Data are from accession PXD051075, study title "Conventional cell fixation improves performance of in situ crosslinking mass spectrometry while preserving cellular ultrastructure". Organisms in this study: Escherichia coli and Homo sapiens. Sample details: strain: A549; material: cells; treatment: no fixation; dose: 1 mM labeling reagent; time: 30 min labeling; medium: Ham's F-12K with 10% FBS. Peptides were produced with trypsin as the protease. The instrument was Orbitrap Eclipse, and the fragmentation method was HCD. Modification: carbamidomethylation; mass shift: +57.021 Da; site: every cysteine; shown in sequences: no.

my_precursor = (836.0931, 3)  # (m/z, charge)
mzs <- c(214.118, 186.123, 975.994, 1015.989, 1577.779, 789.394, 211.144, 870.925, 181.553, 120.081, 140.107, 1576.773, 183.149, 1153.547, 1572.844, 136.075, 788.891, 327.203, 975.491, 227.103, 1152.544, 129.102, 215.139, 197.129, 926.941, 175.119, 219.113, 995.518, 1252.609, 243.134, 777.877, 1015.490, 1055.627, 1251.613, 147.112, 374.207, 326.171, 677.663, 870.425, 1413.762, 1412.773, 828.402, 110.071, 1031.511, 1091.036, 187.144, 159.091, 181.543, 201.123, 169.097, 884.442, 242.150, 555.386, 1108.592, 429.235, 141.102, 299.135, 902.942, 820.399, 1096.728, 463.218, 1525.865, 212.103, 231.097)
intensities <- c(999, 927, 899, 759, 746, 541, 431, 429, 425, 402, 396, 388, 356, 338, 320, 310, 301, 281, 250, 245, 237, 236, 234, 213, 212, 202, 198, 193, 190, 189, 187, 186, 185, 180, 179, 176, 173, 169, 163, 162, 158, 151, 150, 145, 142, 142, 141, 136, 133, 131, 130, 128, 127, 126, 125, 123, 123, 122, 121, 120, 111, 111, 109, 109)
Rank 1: NVITEPIYPEVVHMFAVNMFR
Confidence: 0.99
Modified residues: none
Monoisotopic mass: 2505.2549 Da
Precursor mass error: +1.0 ppm
Backbone bonds with an ion: 10 of 20
Protein: Serine/threonine-protein phosphatase 2A 56 kDa regulatory subunit gamma isoform (PPP2R5C, Q13362)
Measured neutral mass: 2505.257 Da
Interpreted peaks: 175.12 [y(1)] | 884.44 [y(7)] | 1015.49 [y(8)] | 1152.54 [y(9)] | 1251.61 [y(10)] | 1576.77 [y(13)] | 788.89 [y(13)²⁺] | 870.43 [y(14)²⁺] | 975.49 [y(16)²⁺] | 214.12 [b(2)] | 327.20 [b(3)] | 186.12 [a(2)] | 326.17 [PEV internal] | 374.21 [PIY internal] | 110.07 [imm. H] | 120.08 [imm. F] | 136.08 [imm. Y] | 789.39 [y(13)²⁺ iso1] | 1153.55 [y(9) iso1] | 1252.61 [y(10) iso1]